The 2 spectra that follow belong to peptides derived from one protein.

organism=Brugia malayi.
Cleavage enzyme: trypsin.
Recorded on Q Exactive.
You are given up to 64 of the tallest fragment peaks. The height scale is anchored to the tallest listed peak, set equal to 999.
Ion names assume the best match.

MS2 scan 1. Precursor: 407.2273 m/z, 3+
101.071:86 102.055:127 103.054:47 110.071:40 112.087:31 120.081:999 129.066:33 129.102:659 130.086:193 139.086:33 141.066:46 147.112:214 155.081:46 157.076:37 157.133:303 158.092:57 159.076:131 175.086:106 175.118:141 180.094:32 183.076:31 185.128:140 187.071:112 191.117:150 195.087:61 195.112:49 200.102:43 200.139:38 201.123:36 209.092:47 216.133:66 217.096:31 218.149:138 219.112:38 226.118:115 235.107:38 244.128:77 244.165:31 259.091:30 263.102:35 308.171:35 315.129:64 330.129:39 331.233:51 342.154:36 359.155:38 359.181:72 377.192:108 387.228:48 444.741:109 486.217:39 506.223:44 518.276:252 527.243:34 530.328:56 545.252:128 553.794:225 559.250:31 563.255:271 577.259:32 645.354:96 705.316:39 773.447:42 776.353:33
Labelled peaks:
mz,ion
101.071,imm Q
120.081,imm F
129.102,y1-H2O
130.086,y1-NH3
147.112,y1
157.133,a2
159.076,internal DA-CO
185.128,b2
187.071,internal DA
191.117,internal AF-CO
200.102,internal AQ
200.139,y2-H2O
201.123,y2-NH3
216.133,internal DK-CO
218.149,y2
219.112,internal AF
235.107,internal FD-CO
244.128,internal DK
263.102,internal FD
315.129,internal DAQ
331.233,y3
359.155,internal DKD
387.228,y7(2+)
444.741,y8(2+)
506.223,internal FDKD
518.276,y9(2+)
530.328,y5
553.794,y10(2+)
645.354,y6
773.447,y7
Call: LAFDKDAQIAK
Reliability: secure, 99%
Other possibilities: n/a

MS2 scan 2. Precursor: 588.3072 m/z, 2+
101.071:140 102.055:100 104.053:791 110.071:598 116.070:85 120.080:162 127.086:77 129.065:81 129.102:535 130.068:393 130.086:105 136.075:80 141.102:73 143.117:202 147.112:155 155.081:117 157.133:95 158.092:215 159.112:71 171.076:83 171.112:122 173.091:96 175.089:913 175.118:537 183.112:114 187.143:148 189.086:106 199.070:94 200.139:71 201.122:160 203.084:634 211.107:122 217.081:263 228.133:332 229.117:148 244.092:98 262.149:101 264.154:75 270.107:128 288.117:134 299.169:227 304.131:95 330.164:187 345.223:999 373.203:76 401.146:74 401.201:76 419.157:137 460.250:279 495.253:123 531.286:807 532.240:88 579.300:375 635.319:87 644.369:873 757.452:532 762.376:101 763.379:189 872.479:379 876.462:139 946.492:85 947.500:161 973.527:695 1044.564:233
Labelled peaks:
mz,ion
104.053,imm M
143.117,internal GI-CO
155.081,internal AT-H2O
158.092,y1-NH3
171.112,internal GI
173.091,internal AT
175.089,a2
175.118,y1
189.086,internal TD-CO
199.070,internal TD-H2O
201.122,internal DL-CO
203.084,b2
217.081,internal TD
229.117,internal DL
244.092,internal ADG
270.107,internal ATD-H2O
288.117,internal ATD
304.131,b3
330.164,internal TDL
345.223,y3
401.146,b4-H2O
401.201,internal ATDL
419.157,b4
460.250,y4
531.286,y5
532.240,b5
579.300,precursor-H2O(2+)
644.369,y6
757.452,y7
872.479,y8
973.527,y9
1044.564,y10
Call: MATDLLADGIR
Reliability: secure, 99%
Other possibilities: n/a

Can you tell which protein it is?
Transaldolase (bma-tald-1, A0A0K0IZT0).

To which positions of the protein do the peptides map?
LAFDKDAQIAK (103-113), MATDLLADGIR (295-305).

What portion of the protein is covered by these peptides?
22 of 322 residues (7%).